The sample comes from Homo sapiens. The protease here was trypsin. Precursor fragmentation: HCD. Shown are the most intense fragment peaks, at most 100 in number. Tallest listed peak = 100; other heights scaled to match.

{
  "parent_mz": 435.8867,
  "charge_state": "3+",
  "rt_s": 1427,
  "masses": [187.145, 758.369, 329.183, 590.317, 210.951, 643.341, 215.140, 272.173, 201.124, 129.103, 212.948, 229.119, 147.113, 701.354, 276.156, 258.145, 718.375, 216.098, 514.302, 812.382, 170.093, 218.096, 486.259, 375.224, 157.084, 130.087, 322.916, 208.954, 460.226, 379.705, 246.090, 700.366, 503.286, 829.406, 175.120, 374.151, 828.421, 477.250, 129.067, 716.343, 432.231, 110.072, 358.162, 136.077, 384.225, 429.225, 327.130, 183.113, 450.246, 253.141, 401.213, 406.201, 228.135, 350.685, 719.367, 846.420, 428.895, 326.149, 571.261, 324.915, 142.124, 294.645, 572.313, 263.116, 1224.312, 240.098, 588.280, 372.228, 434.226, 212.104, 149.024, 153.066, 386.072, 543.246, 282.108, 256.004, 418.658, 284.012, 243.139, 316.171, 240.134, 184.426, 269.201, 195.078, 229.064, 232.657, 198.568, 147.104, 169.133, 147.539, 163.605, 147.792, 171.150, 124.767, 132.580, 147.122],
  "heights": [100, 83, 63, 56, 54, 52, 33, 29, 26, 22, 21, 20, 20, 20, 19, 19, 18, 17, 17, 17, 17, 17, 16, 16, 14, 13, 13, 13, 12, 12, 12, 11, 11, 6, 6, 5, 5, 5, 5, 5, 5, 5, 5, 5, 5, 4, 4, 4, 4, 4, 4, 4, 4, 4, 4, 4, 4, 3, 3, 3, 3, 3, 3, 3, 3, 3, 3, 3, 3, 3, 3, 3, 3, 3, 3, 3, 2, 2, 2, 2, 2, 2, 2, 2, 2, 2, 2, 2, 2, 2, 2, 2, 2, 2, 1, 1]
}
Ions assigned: 147.113 = y1 +K; 276.156 = y2 +E; 375.224 = y3 +V; 503.286 = y4 +Q; 590.317 = y5 +S; 718.375 = y6 +Q; 215.140 = b2 +TI; 329.183 = b3 +N; 460.226 = b4 +M; 588.280 = b5 +Q; 716.343 = b6 +Q; 129.103 = y1-H2O; 130.087 = y1-NH3; 258.145 = y2-H2O; 486.259 = y4-NH3; 243.139 = y4-H2O++; 700.366 = y6-H2O; 701.354 = y6-NH3; 350.685 = y6-H2O++; 828.421 = y7-H2O; 829.406 = y7-NH3; 571.261 = b5-NH3; 187.145 = a2; 432.231 = a4; 201.124 = internal VE-CO; 216.098 = internal QS; 218.096 = internal NM-CO; 228.135 = internal IN; 229.119 = internal VE; 246.090 = internal NM; 374.151 = internal NMQ
Best candidate: TINMQQSQVEK, probability 99%
Mods: none | Chemical formula: C53H92N16O20S | Intensity explained: 54% | Bonds covered: 9 of 10 | Protein match: Testis-expressed protein 9 (TEX9, Q8N6V9) | Location: 242-252 | Precursor neutral mass: 1304.638 Da | Residues the ladder does not order: T1-I2